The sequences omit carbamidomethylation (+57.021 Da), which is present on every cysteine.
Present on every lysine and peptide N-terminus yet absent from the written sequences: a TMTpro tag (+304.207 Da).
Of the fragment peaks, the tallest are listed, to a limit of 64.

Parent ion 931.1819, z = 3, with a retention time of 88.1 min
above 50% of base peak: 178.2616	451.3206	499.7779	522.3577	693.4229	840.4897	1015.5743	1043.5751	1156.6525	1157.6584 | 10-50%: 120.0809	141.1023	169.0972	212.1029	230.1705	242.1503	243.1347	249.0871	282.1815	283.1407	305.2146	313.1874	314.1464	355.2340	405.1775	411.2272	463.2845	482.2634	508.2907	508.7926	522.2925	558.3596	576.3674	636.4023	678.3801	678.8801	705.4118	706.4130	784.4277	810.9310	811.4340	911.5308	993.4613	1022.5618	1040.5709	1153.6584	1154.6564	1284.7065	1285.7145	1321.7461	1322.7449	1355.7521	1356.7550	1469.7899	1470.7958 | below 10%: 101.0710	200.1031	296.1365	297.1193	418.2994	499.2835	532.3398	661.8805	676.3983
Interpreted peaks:
101.0710,immonium Q
120.0809,immonium F
141.1023,internal PA-CO
169.0972,internal PA
200.1031,internal QA
212.1029,internal NP
242.1503,internal IQ
243.1347,internal LE
282.1815,internal PAL
283.1407,internal ANP
305.2146,tag ion
313.1874,internal IQA
314.1464,internal QAN
355.2340,internal IIQ
405.1775,internal EAFG
411.2272,internal PALE
451.3206,y1
463.2845,b2
482.2634,internal PALEA
522.3577,y2
558.3596,b3-H2O
576.3674,b3
636.4023,y3
676.3983,y4-NH3
693.4229,y4
705.4118,b4
840.4897,y5
911.5308,y6
1022.5618,y7-H2O
1040.5709,y7
1153.6584,y8
1154.6564,y8 isotope
1321.7461,y10
1470.7958,b11
Rank 1: GTLEDQ(-nh3)IIQANPALEAFGNAK
Match confidence: favoured
Not ruled out: n/a
Precursor neutral mass: 2790.524 Da

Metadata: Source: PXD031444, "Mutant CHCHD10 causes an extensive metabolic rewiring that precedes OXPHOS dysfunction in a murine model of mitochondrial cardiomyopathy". Taxon: Mus musculus. Proteolysis: trypsin. The mass spectrometer used was Orbitrap Fusion Lumos, with HCD as the fragmentation method.